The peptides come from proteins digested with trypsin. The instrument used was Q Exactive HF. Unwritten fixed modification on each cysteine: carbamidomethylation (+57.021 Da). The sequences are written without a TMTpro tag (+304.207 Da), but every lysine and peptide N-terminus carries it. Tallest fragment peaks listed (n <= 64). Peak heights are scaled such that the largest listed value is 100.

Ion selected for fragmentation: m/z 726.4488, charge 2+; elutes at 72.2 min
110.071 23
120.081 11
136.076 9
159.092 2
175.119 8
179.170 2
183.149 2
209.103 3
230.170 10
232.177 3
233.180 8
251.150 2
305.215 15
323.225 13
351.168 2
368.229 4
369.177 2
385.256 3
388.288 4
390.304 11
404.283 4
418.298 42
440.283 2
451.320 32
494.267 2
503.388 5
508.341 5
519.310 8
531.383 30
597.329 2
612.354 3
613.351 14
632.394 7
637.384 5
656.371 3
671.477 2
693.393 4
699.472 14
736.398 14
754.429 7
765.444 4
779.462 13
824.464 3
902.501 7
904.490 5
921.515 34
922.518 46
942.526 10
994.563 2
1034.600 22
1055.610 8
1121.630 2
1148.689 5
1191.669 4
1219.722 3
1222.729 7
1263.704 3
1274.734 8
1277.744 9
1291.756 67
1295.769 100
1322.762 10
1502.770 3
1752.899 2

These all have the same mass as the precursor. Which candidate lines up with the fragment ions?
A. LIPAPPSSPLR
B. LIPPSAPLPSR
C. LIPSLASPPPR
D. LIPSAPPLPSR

The answer is A, LIPAPPSSPLR. b and y ions matched to peaks: 9 for A, 6 for B, 6 for C and 6 for D.

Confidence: near certain, 99%
Fragment annotation:
175.119  y1
385.256  y3
656.371  y6
824.464  y8
921.515  y9
1034.600  y10
418.298  b1
531.383  b2
699.472  b4
368.229  y3-NH3
736.398  y7-NH3
904.490  y9-NH3
390.304  a1
503.388  a2
671.477  a4
369.177  internal PPSS
305.215  whole tag